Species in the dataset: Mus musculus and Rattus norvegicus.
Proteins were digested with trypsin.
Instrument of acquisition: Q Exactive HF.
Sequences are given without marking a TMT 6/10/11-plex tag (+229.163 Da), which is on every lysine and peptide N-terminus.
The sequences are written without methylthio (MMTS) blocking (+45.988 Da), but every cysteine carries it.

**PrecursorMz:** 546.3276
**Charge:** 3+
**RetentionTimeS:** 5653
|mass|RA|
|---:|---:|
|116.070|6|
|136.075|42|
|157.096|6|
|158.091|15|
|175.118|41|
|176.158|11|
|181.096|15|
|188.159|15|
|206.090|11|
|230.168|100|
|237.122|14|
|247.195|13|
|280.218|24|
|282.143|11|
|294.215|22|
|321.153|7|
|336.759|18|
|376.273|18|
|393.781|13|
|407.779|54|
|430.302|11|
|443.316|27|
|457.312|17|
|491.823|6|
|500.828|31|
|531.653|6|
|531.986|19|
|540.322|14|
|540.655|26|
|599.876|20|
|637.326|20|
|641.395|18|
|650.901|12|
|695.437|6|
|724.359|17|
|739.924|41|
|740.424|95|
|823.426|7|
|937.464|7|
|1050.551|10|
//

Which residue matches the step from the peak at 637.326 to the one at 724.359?
The observed gap, 87.033, agrees with the residue mass of serine (S), 87.032.

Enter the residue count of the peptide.
10 amino acid residues.

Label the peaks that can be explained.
{"175.118": "y1", "637.326": "y5", "724.359": "y6", "823.426": "y7", "937.464": "y8", "1050.551": "y9", "294.215": "b1^2", "407.779": "b3^2", "457.312": "b4^2", "500.828": "b5^2", "599.876": "b7^2", "158.091": "y1-17", "321.153": "y2-17", "491.823": "b5-18^2", "641.395": "b8-18^2", "540.322": "p-18^3", "540.655": "p-17^3", "136.075": "Imm-Y", "230.168": "tag ion"}

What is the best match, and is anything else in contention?
#1 KINVSPTTYR | confident, 99%